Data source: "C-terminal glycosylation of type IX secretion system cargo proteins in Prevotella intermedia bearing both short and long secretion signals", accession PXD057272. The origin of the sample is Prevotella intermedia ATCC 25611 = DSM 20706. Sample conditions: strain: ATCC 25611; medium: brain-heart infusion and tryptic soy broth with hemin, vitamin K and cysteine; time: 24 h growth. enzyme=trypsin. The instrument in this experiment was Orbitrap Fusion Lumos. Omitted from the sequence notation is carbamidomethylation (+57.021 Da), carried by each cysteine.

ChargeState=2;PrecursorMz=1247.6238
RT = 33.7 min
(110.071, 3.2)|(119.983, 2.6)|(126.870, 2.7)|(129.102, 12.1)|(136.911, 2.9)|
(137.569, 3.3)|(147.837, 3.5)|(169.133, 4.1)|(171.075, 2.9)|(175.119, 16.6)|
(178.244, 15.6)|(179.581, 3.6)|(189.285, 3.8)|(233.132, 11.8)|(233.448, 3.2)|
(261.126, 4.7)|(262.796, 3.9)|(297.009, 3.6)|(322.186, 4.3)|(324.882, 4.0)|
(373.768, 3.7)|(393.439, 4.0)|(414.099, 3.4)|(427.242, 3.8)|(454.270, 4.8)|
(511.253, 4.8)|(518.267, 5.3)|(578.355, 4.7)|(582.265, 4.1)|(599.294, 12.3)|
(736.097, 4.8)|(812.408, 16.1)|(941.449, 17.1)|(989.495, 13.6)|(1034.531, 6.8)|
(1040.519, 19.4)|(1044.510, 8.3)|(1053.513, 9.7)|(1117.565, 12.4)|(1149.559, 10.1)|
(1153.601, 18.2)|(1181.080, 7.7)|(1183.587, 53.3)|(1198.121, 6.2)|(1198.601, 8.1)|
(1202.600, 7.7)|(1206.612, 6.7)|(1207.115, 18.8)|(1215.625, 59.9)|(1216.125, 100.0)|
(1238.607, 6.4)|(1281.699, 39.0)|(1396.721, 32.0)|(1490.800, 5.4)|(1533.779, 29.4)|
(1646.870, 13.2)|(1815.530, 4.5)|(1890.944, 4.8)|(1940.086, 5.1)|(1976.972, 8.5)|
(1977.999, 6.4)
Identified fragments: y1 175.119 | y2 322.186 | y4 599.294 | y6 812.408 | y7 941.449 | y8 1040.519 | y9 1153.601 | y10 1281.699 | y11 1396.721 | y12 1533.779 | y13 1646.870 | y16 1976.972 | y17++ 1053.513 | y18++ 1117.565 | b2 261.126 | b4 518.267 | y4-NH3 582.265 | y17-H2O++ 1044.510 | b4-CH4SO 454.270 | b9-CH4SO 1034.531 | b10-CH4SO 1149.559 | a2 233.132 | precursor-CH4SO++ 1215.625 | precursor-H2O++ 1238.607 | imm H 110.071 | precursor-CH4SO++ iso1 1216.125
Plausible peptides:
* M(+15.99)LKESNELHDKLVENVNYFR [99%]
Modifications: oxidation on M1; Formula: C109H172N30O35S; Monoisotopic mass: 2493.2322 Da; Share of listed intensity explained: 66%; Bonds covered: 14 of 19; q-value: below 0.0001; Protein: 2-amino-3-ketobutyrate coenzyme A ligase (kbl, A0A2G9II59); Location: 288-307; Taxon: Prevotella intermedia; Residues the ladder does not order: M1-L2, S5-E7, N15-V16, N17-Y18